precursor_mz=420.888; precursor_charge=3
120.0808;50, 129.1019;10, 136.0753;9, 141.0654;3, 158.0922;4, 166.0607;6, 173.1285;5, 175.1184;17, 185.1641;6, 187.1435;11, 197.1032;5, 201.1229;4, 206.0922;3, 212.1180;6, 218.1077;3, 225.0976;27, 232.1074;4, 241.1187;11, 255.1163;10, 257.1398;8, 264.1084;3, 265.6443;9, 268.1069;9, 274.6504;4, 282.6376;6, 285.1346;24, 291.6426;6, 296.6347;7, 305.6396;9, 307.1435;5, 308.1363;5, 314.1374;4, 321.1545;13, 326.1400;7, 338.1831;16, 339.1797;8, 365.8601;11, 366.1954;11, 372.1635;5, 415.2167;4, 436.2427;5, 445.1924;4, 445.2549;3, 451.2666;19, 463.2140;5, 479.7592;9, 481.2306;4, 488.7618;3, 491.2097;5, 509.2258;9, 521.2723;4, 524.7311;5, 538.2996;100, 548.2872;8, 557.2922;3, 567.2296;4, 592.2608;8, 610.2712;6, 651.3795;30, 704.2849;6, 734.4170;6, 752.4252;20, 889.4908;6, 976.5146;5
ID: FHSHTLSLYR
Reliability: high, 99%
Protein: Ryanodine receptor 1 (Ryr1, E9PZQ0)
Residues: 1663-1672
Taxon: Mus musculus
Neutral mass: 1259.642 Da
Peak labels: 120.0808 immonium F, 136.0753 immonium Y, 158.0922 y1-NH3, 173.1285 internal LS-CO, 175.1184 y1, 197.1032 internal HS-CO, 201.1229 internal LS, 225.0976 internal HS, 255.1163 b4++, 257.1398 a2, 285.1346 b2, 296.6347 b5-H2O++, 305.6396 b5++, 321.1545 y2-NH3, 338.1831 y2, 372.1635 b3, 415.2167 parent-NH3+++, 436.2427 y7-H2O++, 445.2549 y7++, 451.2666 y3, 479.7592 y8-H2O++, 481.2306 a4, 488.7618 y8++, 491.2097 b4-H2O, 509.2258 b4, 521.2723 y4-NH3, 538.2996 y4, 548.2872 y9-H2O++, 557.2922 y9++, 592.2608 b5-H2O, 610.2712 b5, 651.3795 y5, 734.4170 y6-H2O, 752.4252 y6, 889.4908 y7, 976.5146 y8

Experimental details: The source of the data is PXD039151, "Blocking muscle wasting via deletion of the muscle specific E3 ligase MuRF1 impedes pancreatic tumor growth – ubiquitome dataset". Source organism: Mus musculus. The study asks whether the muscle-specific E3 ubiquitin ligase MuRF1 is required for muscle wasting caused by pancreatic cancer. Wild-type and MuRF1 knockout mice received orthotopic KPC pancreatic tumor cells or saline (sham), and tibialis anterior muscles were collected over tumor progression. This dataset covers the ubiquitinome, measured on pooled muscle samples per group. Sample details: material: tibialis anterior muscle (pooled); extract: diGly (K-ε-GG) ubiquitin remnant peptide enrichment. The peptides come from proteins digested with trypsin. Recorded with HCD fragmentation (instrument: Orbitrap Fusion Lumos).